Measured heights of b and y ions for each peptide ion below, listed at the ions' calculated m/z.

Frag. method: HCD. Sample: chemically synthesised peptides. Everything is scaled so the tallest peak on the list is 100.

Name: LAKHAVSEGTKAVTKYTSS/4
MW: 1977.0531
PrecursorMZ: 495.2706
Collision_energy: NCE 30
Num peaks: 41
106.050 48 y1
185.128 23 b2
193.082 27 y2
225.645 8 b4^2
261.163 18 b5^2
294.130 10 y3
310.698 41 b6^2
354.214 7 b7^2
398.559 18 b12^3
418.735 11 b8^2
428.724 10 y8^2
431.582 8 b13^3
447.246 17 b9^2
450.282 11 b4
457.193 7 y4
492.772 13 y9^2
497.769 8 b10^2
521.319 45 b5
555.953 49 y16^3
561.817 18 b11^2
562.318 20 b16^3
571.806 31 y11^2
585.288 18 y5
596.000 6 b17^3
597.336 14 b12^2
598.651 30 y17^3
620.388 13 b6
622.330 94 y18^3
625.011 7 b18^3
636.328 25 y12^2
646.870 7 b13^2
679.844 100 y13^2
686.336 63 y6
697.394 7 b14^2
729.378 24 y14^2
761.441 7 b15^2
764.896 15 y15^2
785.404 27 y7
833.426 27 y16^2
856.441 24 y8
994.532 7 b10

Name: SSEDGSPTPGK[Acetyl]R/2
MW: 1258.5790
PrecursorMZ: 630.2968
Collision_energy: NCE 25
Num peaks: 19
175.071 3 b2
175.119 4 y1
304.114 3 b3
349.203 5 y6^2
402.246 2 y3
419.141 8 b4
476.162 3 b5
499.299 41 y4
543.265 7 y10^2
563.194 19 b6
586.781 1 y11^2
600.346 3 y5
660.247 1 b7
697.399 100 y6
761.295 10 b8
784.431 10 y7
841.453 15 y8
956.480 13 y9
1085.522 4 y10

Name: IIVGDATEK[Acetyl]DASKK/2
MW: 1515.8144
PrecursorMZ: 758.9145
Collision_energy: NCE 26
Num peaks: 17
147.113 3 y1
227.175 43 b2
326.244 3 b3
362.240 2 y3
433.277 7 y4
548.304 6 y5
567.786 1 y10^2
596.296 22 y11^2
645.830 100 y12^2
702.372 18 y13^2
718.409 7 y6
847.452 7 y7
948.500 13 y8
1019.537 14 y9
1134.564 14 y10
1191.585 40 y11
1290.654 52 y12

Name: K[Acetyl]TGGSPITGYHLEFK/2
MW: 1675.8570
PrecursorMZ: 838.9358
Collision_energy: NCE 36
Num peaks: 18
147.113 55 y1
272.160 93 b2
294.181 70 y2
329.182 31 b3
386.203 10 b4
423.224 34 y3
473.235 9 b5
536.308 33 y4
602.822 7 y10^2
673.367 98 y5
836.430 25 y6
893.452 54 y7
994.499 71 y8
1107.583 26 y9
1204.636 100 y10
1291.668 15 y11
1405.711 40 y13
1506.759 18 y14